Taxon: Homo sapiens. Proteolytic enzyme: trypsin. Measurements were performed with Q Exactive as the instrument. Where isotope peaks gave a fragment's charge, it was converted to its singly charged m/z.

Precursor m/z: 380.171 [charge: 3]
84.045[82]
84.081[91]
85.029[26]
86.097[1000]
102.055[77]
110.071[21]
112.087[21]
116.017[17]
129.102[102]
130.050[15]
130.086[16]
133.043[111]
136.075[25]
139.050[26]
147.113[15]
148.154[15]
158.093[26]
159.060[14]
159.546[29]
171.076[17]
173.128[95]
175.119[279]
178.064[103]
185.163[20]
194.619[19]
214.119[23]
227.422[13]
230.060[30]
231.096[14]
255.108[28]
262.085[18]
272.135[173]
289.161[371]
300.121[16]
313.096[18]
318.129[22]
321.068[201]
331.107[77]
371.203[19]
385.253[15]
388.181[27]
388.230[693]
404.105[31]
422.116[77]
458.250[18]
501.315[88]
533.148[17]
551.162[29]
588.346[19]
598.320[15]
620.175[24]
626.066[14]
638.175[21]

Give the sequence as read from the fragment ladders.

The precursor ion (m/z 380.171, charge 3+) has a neutral mass of 1137.491 Da.

In the y series, reading runs from the C-terminus and begins at water plus a proton (19.018):
y1 175.119: +156.101 = R
y2 289.161: +114.042 = N
y3 388.230: +99.069 = V
y4 501.315: +113.085 = L/I
y5 588.346: +87.031 = S
What remains between the final y ion and the whole peptide (MH+)? 550.15 = a gap that this step does not resolve

The b series is read from the N-terminus and starts from a proton (1.007):
b2 321.068: +320.061 = maybe C(+57.02) + C(+57.02)
b3 422.116: +101.048 = T
b4 551.162: +129.046 = E

The steps fix [320.061 Da]TESLVNR, where a mass stands for residues that they leave open. Read L as L or I.

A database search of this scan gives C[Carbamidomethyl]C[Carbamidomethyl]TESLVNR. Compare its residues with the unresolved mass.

320.061 Da is C[Carbamidomethyl]C[Carbamidomethyl], whose residues add up to 320.061.
The whole peptide comes to 1137.491 Da, against 1137.491 measured.

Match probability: 99%
Fragment matches:
| m/z | ion |
|---|---|
| 84.05 | E-H2O immonium |
| 86.10 | L/I immonium |
| 102.06 | E immonium |
| 112.09 | R-NH3 immonium |
| 133.04 | a1 |
| 158.09 | y1-NH3 |
| 175.12 | y1 |
| 194.62 | y3 2+ |
| 214.12 | int. VN |
| 231.10 | int. TE |
| 262.09 | int. C[Carbamidomethyl]T |
| 272.14 | y2-NH3 |
| 289.16 | y2 |
| 300.12 | int. TES-H2O |
| 318.13 | int. TES |
| 321.07 | b2 |
| 371.20 | y3-NH3 |
| 388.23 | y3 |
| 404.11 | b3-H2O |
| 422.12 | b3 |
| 501.32 | y4 |
| 533.15 | b4-H2O |
| 551.16 | b4 |
| 588.35 | y5 |
| 620.18 | b5-H2O |